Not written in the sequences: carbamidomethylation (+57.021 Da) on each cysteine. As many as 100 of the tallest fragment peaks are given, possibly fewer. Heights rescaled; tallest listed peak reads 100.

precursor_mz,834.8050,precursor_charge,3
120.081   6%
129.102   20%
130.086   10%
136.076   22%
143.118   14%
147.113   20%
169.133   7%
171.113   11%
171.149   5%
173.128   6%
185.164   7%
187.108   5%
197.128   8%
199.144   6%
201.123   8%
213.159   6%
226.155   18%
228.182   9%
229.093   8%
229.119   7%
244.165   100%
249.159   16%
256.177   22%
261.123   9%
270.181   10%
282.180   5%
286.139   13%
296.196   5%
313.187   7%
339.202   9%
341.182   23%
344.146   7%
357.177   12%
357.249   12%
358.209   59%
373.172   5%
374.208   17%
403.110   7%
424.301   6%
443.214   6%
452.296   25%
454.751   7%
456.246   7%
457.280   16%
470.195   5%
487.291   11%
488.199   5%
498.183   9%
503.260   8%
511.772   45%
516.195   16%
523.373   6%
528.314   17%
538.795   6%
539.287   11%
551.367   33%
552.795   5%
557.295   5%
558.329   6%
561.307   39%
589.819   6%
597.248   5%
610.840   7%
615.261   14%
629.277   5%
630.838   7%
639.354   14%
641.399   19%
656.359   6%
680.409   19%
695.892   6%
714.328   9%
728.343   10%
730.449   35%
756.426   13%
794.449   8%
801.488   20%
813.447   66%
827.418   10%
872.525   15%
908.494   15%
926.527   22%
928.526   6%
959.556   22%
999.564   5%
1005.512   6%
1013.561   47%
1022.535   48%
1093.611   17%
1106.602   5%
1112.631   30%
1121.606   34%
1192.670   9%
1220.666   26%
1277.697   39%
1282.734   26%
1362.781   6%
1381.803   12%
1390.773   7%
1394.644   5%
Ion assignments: [(147.113, "y1 +K"), (244.165, "y2 +P"), (358.209, "y3 +N"), (457.280, "y4 +V"), (528.314, "y5 +A"), (641.399, "y6 +L"), (756.426, "y7 +D"), (813.447, "y8 +G"), (926.527, "y9 +L"), (1013.561, "y10 +S"), (1112.631, "y11 +V"), (1282.734, "y13 +GI"), (1381.803, "y14 +V"), (256.177, "b2 +RV"), (452.296, "b4 +PV"), (551.367, "b5 +V"), (680.409, "b6 +E"), (794.449, "b7 +N"), (908.494, "b8 +N"), (454.751, "b8^2"), (1022.535, "b9 +N"), (511.772, "b9^2"), (1121.606, "b10 +V"), (561.307, "b10^2"), (1220.666, "b11 +V"), (610.840, "b11^2"), (1277.697, "b12 +G"), (639.354, "b12^2"), (1390.773, "b13 +I"), (695.892, "b13^2"), (129.102, "y1-18"), (130.086, "y1-17"), (226.155, "y2-18"), (341.182, "y3-17"), (120.081, "b2-17^2"), (1005.512, "b9-17"), (503.260, "b9-17^2"), (552.795, "b10-17^2"), (630.838, "b12-17^2"), (228.182, "a2"), (424.301, "a4"), (523.373, "a5"), (1093.611, "a10"), (1362.781, "a13"), (143.118, "int(GI-28)"), (169.133, "int(VP-28)"), (171.113, "int(GI)"), (171.149, "int(VV-28)"), (173.128, "int(SL-28)"), (185.164, "int(IV-28)"), (187.108, "int(VS)"), (197.128, "int(VP)"), (199.144, "int(VV)"), (201.123, "int(SL)"), (213.159, "int(IV)"), (229.093, "int(NN)"), (229.119, "int(VE)"), (270.181, "int(VGI)"), (286.139, "int(LGD)"), (296.196, "int(VPV)"), (313.187, "int(NVV)"), (357.177, "int(GDLA)"), (373.172, "int(SLGD)")]
Peptide matches:
1. RVPVVENNNVVGIVSLGDLAVNPK, 0.99
PTMs: none; Monoisotopic mass: 2501.3966 Da; Precursor mass error: -1.4 ppm; Explained intensity: 75%; Backbone bonds with an ion: 21 of 23; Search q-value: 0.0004; Measured neutral mass: 2501.393 Da; Stretches of unproven order: R1-V2, P3-V4

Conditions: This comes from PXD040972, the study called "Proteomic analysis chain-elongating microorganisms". The sample: organism: Clostridium kluyveri-dominated enrichment culture; material: cell pellet; medium: mineral medium. Digestion of the proteins employed trypsin. Recorded with HCD fragmentation (instrument: Q Exactive).